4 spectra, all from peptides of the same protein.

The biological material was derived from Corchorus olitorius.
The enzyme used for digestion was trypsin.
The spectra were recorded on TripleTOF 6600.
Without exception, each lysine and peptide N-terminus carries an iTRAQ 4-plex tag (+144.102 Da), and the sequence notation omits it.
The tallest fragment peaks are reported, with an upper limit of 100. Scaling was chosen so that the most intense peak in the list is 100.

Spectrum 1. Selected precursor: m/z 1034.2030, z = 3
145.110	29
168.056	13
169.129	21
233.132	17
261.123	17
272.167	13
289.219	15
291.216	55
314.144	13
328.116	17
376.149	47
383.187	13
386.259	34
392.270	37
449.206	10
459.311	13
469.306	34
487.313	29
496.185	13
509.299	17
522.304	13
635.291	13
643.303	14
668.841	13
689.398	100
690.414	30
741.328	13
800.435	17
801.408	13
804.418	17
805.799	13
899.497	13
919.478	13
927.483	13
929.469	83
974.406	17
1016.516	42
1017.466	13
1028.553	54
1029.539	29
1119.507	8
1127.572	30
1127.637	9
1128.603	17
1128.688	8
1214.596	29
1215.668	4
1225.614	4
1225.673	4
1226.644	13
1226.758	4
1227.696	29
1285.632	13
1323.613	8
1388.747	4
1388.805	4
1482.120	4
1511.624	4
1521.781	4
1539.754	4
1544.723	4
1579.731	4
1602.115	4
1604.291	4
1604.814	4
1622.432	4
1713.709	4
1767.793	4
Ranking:
1. IQTPTDEVVVPYDTLAPTPDDPAETK | secure
Annotated peaks: intact tag 145.110; PY-CO internal 233.132; PY internal 261.123; y1 291.216; PDD internal 328.116; PYD internal 376.149; b2 386.259; y2 392.270; a3 459.311; b3-H2O 469.306; b3 487.313; y11++ 643.303; y5 689.398; y5 13C 690.414; b6 800.435; y6 804.418; y7 919.478; b7 929.469; y8 1016.516; b8 1028.553; b8 13C 1029.539; b9 1127.637; y10 1214.596; b10 1226.644; y11 1285.632

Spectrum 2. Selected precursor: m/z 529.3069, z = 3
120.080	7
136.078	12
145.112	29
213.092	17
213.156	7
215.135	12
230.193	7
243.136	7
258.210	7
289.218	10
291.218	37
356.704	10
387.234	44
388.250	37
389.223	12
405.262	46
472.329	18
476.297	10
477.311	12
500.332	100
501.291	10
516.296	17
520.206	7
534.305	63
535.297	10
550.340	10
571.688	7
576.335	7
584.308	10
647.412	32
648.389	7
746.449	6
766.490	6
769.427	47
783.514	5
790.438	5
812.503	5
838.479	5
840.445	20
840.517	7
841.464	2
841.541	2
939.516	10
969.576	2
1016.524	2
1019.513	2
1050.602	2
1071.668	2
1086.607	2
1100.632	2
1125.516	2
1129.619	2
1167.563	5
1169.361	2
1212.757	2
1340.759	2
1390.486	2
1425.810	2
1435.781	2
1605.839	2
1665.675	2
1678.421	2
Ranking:
1. LEIPDGAVIENK | secure
Annotated peaks: intact tag 145.112; PD internal 213.092; a1 230.193; EI internal 243.136; y1 291.218; b2 387.234; y2 405.262; a3 472.329; b3 500.332; y3-H2O 516.296; y3 534.305; y9-NH3++ 535.297; y4 647.412; y5 746.449; b6 769.427; b7 840.445; b8 939.516; y9 1086.607

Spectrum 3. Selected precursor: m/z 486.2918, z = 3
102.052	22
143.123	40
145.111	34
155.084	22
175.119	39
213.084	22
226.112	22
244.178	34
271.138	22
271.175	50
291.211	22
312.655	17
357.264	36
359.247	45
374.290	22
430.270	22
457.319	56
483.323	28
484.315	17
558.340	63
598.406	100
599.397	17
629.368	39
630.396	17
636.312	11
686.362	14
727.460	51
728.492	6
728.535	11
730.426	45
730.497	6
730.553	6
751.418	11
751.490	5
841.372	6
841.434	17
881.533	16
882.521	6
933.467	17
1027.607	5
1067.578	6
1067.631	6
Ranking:
1. VLQLETAAGAAIR | secure
Annotated peaks: intact tag 145.111; y1 175.119; b1 244.178; AAGA internal 271.138; y2-NH3 271.175; b2 357.264; y3 359.247; y4 430.270; a3 457.319; y6 558.340; b4 598.406; y7 629.368; b5 727.460; y8 730.426; b7-H2O 881.533; b7-NH3 882.521; b9 1027.607

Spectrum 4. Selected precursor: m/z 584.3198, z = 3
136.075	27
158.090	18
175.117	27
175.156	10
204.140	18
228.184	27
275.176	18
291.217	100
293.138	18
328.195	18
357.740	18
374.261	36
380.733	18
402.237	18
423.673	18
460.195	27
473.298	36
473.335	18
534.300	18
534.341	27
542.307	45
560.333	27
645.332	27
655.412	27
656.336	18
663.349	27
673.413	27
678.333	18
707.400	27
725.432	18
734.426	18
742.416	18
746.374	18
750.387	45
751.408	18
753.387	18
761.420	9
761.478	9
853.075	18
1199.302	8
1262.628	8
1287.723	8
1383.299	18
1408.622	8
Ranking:
1. SAVASLSQISENEK | secure
Annotated peaks: a1 204.140; a2 275.176; y1 291.217; a3 374.261; b3 402.237; b4 473.298; y3 534.300; b5-H2O 542.307; b5 560.333; y4-H2O 645.332; b6-H2O 655.412; y4 663.349; b6 673.413; b7-H2O 742.416; y5 750.387; y13-H2O++ 751.408

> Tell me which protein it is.
UTP--glucose-1-phosphate uridylyltransferase (COLO4_19771, A0A1R3J3J9).

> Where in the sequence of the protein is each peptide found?
SAVASLSQISENEK (9-22), IQTPTDEVVVPYDTLAPTPDDPAETK (45-70), VLQLETAAGAAIR (325-337), LEIPDGAVIENK (446-457).

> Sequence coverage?
65 of the 465 residues, or 14%.